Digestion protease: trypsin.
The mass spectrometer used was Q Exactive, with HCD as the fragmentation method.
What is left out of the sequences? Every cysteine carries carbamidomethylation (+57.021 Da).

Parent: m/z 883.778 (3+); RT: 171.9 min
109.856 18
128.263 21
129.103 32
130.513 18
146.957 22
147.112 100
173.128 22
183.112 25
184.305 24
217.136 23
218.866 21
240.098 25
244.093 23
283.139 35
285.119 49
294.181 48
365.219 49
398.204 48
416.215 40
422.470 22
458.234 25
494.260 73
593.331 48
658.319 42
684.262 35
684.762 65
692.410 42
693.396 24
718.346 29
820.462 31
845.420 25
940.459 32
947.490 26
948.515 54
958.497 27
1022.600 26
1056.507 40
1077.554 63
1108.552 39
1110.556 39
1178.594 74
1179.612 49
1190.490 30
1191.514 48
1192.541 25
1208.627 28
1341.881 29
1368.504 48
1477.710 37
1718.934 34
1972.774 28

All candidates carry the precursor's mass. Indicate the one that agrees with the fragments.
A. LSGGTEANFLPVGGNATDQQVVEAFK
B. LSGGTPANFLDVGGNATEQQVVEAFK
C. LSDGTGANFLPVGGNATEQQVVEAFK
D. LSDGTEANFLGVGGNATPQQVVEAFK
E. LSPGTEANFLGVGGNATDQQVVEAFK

Answer B: LSGGTPANFLDVGGNATEQQVVEAFK.

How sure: firm
Assignments:
y1 +K: 147.112
y2 +F: 294.181
y3 +A: 365.219
y3^2: 183.112
y4 +E: 494.260
y5 +V: 593.331
y6 +V: 692.410
y7 +Q: 820.462
y8 +Q: 948.515
y9 +E: 1077.554
y10 +T: 1178.594
y14: 1477.710
b5: 416.215
b9: 845.420
b10 +L: 958.497
y1-H2O: 129.103
y21-H2O^2: 1108.552
b5-H2O: 398.204
b11-NH3: 1056.507
a2: 173.128
internal PAN: 283.139
internal PANFLD: 658.319